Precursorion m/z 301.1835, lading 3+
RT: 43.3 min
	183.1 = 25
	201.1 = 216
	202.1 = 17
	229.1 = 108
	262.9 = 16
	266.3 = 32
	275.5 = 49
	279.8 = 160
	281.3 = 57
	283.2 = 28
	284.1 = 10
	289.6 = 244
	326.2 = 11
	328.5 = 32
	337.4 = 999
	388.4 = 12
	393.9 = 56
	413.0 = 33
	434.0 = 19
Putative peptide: DLDGILKK
ID confidence: firm, 99%
Runners-up: none found
Molecular formula: C40H72N10O13; Precursor error: +0.7 ppm; Matched intensity: 73%; Backbone bonds with an ion: 3 of 7; Observed mass: 900.529 Da; Residues whose order the peaks leave open: G4-K8
Assigned peaks:
- b4²⁺ or a2, 201.1
- b2, 229.1
- y5²⁺, 279.8
- y6²⁺, 337.4
- y7²⁺, 393.9

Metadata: The sample was obtained from Clostridioides difficile 050-P50-2011. Sample details: material: cells (cytoplasmic proteome); genotype: wild type; treatment: high iron; dose: 15 µM iron; time: exponential growth phase; medium: Clostridium difficile minimal medium (CDMM). The digesting enzyme was trypsin. MS2 spectra: CID, acquired on LTQ Orbitrap Elite. Low-resolution MS/MS; allow 0.5 m/z on fragment masses.